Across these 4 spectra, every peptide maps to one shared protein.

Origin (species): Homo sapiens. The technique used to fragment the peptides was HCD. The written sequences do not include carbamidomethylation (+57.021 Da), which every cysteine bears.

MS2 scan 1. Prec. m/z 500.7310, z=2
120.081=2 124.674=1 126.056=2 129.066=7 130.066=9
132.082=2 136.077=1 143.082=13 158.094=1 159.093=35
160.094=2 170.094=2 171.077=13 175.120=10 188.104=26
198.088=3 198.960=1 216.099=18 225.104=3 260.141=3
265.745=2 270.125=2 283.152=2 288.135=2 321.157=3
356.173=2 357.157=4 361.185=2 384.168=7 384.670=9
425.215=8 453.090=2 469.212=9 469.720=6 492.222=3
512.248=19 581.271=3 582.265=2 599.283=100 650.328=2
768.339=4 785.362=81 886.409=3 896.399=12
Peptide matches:
* NTWSSSYR | 0.99
Interpreted peaks:
120.081=2[n/a] 124.674=1[n/a] 126.056=2[n/a] 129.066=7[n/a] 130.066=9[n/a]
132.082=2[n/a] 136.077=1[imm Y] 143.082=13[n/a] 158.094=1[y1-NH3] 159.093=35[imm W]
160.094=2[imm W 13C] 170.094=2[n/a] 171.077=13[n/a] 175.120=10[y1] 188.104=26[a2]
198.088=3[b2-H2O] 198.960=1[n/a] 216.099=18[b2] 225.104=3[n/a] 260.141=3[int TW-CO]
265.745=2[n/a] 270.125=2[int TW-H2O] 283.152=2[n/a] 288.135=2[int TW] 321.157=3[y2-NH3]
356.173=2[n/a] 357.157=4[n/a] 361.185=2[n/a] 384.168=7[b3-H2O] 384.670=9[y6-NH3^2]
425.215=8[y3] 453.090=2[n/a] 469.212=9[n/a] 469.720=6[n/a] 492.222=3[prec-NH3^2]
512.248=19[y4] 581.271=3[y5-H2O] 582.265=2[n/a] 599.283=100[y5] 650.328=2[n/a]
768.339=4[y6-NH3] 785.362=81[y6] 886.409=3[y7] 896.399=12[n/a]

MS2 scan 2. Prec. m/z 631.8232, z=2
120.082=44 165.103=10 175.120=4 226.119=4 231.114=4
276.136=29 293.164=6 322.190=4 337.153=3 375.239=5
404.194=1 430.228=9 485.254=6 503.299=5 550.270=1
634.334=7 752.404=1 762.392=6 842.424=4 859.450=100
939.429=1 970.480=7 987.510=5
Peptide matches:
* GAFQPQMQSLR | 0.99
Interpreted peaks:
120.082=44[imm F] 165.103=10[n/a] 175.120=4[y1] 226.119=4[int QP] 231.114=4[n/a]
276.136=29[b3] 293.164=6[n/a] 322.190=4[n/a] 337.153=3[n/a] 375.239=5[y3]
404.194=1[b4] 430.228=9[y7^2] 485.254=6[y8-H2O^2] 503.299=5[y4] 550.270=1[n/a]
634.334=7[y5] 752.404=1[n/a] 762.392=6[y6] 842.424=4[y7-NH3] 859.450=100[y7]
939.429=1[n/a] 970.480=7[y8-NH3] 987.510=5[y8]

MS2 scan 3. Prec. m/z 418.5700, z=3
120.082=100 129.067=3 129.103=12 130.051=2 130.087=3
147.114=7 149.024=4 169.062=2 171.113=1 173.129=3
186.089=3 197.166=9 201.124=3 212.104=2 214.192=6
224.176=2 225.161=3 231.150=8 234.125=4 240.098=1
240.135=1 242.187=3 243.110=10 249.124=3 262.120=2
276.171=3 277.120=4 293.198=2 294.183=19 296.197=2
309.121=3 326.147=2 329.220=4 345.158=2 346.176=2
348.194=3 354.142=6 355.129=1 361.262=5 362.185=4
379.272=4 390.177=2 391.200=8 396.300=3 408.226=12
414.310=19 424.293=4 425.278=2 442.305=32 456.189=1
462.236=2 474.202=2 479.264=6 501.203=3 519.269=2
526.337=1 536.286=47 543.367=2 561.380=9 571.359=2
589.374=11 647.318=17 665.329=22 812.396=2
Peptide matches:
* KISLFEGANFK | 0.99
Interpreted peaks:
120.082=100[imm F] 129.067=3[int GA] 129.103=12[y1-H2O] 130.051=2[n/a] 130.087=3[y1-NH3]
147.114=7[y1] 149.024=4[n/a] 169.062=2[n/a] 171.113=1[n/a] 173.129=3[int IS-CO]
186.089=3[int AN] 197.166=9[n/a] 201.124=3[int IS] 212.104=2[n/a] 214.192=6[a2]
224.176=2[b2-H2O] 225.161=3[b2-NH3] 231.150=8[n/a] 234.125=4[int NF-CO] 240.098=1[n/a]
240.135=1[y4^2] 242.187=3[b2] 243.110=10[int GAN] 249.124=3[int FE-CO] 262.120=2[int NF]
276.171=3[y2-H2O] 277.120=4[int FE] 293.198=2[n/a] 294.183=19[y2] 296.197=2[n/a]
309.121=3[n/a] 326.147=2[n/a] 329.220=4[b3] 345.158=2[n/a] 346.176=2[n/a]
348.194=3[int SLF] 354.142=6[n/a] 355.129=1[n/a] 361.262=5[n/a] 362.185=4[n/a]
379.272=4[n/a] 390.177=2[int GANF] 391.200=8[y3-NH3] 396.300=3[n/a] 408.226=12[y3]
414.310=19[a4] 424.293=4[b4-H2O] 425.278=2[b4-NH3] 442.305=32[b4] 456.189=1[n/a]
462.236=2[y4-NH3] 474.202=2[n/a] 479.264=6[y4] 501.203=3[n/a] 519.269=2[n/a]
526.337=1[n/a] 536.286=47[y5] 543.367=2[n/a] 561.380=9[a5] 571.359=2[b5-H2O]
589.374=11[b5] 647.318=17[y6-H2O] 665.329=22[y6] 812.396=2[y7]

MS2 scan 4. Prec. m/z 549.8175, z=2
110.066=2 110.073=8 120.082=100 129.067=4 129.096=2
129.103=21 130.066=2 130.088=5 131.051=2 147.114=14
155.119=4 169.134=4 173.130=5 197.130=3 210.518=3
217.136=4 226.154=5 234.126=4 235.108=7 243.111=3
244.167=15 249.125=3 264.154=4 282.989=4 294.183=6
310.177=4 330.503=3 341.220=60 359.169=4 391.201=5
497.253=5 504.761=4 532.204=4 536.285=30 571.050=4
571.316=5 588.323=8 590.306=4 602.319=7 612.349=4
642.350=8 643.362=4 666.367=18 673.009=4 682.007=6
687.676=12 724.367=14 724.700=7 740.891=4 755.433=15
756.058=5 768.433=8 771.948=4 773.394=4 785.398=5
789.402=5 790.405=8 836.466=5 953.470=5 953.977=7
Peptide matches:
* FPVLATEPPK | 0.99
Interpreted peaks:
110.066=2[n/a] 110.073=8[n/a] 120.082=100[imm F] 129.067=4[n/a] 129.096=2[n/a]
129.103=21[y1-H2O] 130.066=2[n/a] 130.088=5[y1-NH3] 131.051=2[n/a] 147.114=14[y1]
155.119=4[n/a] 169.134=4[int PV-CO] 173.130=5[n/a] 197.130=3[int PV] 210.518=3[n/a]
217.136=4[a2] 226.154=5[y2-H2O] 234.126=4[n/a] 235.108=7[n/a] 243.111=3[n/a]
244.167=15[y2] 249.125=3[n/a] 264.154=4[n/a] 282.989=4[n/a] 294.183=6[n/a]
310.177=4[n/a] 330.503=3[n/a] 341.220=60[y3] 359.169=4[n/a] 391.201=5[n/a]
497.253=5[n/a] 504.761=4[n/a] 532.204=4[n/a] 536.285=30[n/a] 571.050=4[n/a]
571.316=5[y5] 588.323=8[n/a] 590.306=4[n/a] 602.319=7[n/a] 612.349=4[n/a]
642.350=8[y6] 643.362=4[n/a] 666.367=18[n/a] 673.009=4[n/a] 682.007=6[n/a]
687.676=12[n/a] 724.367=14[n/a] 724.700=7[n/a] 740.891=4[n/a] 755.433=15[y7]
756.058=5[n/a] 768.433=8[n/a] 771.948=4[n/a] 773.394=4[n/a] 785.398=5[n/a]
789.402=5[n/a] 790.405=8[n/a] 836.466=5[n/a] 953.470=5[n/a] 953.977=7[n/a]

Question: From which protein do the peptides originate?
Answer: Beta-crystallin B1 (CRYBB1, P53674).

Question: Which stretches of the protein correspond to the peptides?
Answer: NTWSSSYR (125-132), KISLFEGANFK (150-160), GAFQPQMQSLR (220-230), FPVLATEPPK (243-252).

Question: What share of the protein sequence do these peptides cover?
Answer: 40 of 252 residues, which is 16%.